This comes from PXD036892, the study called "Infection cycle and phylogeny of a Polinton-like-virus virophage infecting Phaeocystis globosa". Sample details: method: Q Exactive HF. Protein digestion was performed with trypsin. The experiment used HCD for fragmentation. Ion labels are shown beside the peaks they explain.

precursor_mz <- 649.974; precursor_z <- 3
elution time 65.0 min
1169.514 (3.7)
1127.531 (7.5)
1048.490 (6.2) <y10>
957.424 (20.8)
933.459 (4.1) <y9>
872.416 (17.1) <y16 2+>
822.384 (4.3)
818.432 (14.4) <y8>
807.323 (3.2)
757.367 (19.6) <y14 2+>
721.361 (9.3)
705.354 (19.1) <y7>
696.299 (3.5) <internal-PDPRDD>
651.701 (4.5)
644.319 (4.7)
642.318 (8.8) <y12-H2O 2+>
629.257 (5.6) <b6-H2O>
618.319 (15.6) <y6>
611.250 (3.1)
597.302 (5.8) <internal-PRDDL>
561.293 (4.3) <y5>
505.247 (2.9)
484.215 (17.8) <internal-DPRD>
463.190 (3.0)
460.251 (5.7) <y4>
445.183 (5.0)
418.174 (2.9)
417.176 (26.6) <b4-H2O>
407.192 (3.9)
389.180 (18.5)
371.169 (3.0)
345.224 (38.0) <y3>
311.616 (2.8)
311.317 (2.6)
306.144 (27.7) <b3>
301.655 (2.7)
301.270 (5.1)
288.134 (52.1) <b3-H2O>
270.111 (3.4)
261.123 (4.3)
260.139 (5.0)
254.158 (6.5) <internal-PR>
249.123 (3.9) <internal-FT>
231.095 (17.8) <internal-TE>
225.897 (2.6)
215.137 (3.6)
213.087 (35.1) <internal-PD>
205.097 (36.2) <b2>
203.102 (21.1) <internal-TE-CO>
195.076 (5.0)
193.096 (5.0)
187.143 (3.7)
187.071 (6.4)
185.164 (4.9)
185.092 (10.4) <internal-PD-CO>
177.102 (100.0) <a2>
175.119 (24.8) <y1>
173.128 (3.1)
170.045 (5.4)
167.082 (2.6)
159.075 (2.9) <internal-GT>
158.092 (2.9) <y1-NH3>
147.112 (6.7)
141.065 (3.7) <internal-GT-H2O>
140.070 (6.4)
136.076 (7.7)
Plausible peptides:
1. GFTEPDPRDDLSGTDVAR, 0.99
Elemental formula: C81H126N24O32 | Calculated monoisotopic mass: 1946.8970 Da | Matched intensity: 75% | Bond coverage: 12 of 17 | Observed mass: 1946.900 Da